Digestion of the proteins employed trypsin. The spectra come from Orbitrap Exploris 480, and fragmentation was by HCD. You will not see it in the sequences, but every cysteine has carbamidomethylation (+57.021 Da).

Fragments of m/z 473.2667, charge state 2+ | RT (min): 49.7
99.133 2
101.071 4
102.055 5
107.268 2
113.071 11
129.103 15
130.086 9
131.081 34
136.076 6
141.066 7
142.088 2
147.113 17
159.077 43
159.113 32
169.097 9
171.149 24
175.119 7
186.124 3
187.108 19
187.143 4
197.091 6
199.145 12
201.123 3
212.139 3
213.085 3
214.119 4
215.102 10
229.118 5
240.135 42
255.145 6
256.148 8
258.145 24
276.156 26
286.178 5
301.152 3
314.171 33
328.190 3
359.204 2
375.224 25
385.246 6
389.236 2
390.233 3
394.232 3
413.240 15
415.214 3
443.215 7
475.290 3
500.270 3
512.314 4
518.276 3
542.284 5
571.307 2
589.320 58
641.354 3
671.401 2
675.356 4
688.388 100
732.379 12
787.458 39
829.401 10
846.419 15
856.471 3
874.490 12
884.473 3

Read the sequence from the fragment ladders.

From precursor m/z 473.2667 and charge 2+, the neutral mass comes to 944.519 Da.

Beginning at water plus a proton (19.018), read the y ions from the C-terminus:
y1 147.113: +128.095 = K
y2 276.156: +129.043 = E
y3 375.224: +99.068 = V
y5 589.320: +214.096 = tentatively D + V, order unknown
y6 688.388: +99.068 = V
y7 787.458: +99.070 = V
y8 874.490: +87.032 = S
Gap from the last y ion to MH+: 71.04 = A

b series, read from the N-terminus, starting from a proton (1.007):
b2 159.077: +158.070 = tentatively A + S, or G + T, order unknown
b3 258.145: +99.068 = V
b? 571.307: +313.162 = an unread stretch
Remaining mass between the last b ion and MH+ - H2O: 356.21 = an unread stretch

So far the sequence reads ASVV(214.096 Da)VEK, with masses in place of the unread parts.

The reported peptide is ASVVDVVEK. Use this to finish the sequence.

- DV: calculated 214.095, observed 214.096
The peptide's calculated mass is 944.518 Da.

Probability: 99%
Peak labels:
y6 688.388
y5 589.320
b2 159.077
b3-H2O 240.135
y7 787.458
a2 131.081
VVD internal 314.171
SV-CO internal 159.113
y2 276.156
y3 375.224
b3 258.145
VV-CO internal 171.149
SV internal 187.108
y1 147.113
y1-H2O 129.103
VVDV internal 413.240
VV internal 199.145
y8 874.490
VD internal 215.102
y1-NH3 130.086
SV-H2O internal 169.097
b2-H2O 141.066
DVVE internal 443.215
imm. E 102.055
SVV internal 286.178
VE internal 229.118
y8-H2O 856.471
y7++ 394.232
VE-CO internal 201.123
b6 571.307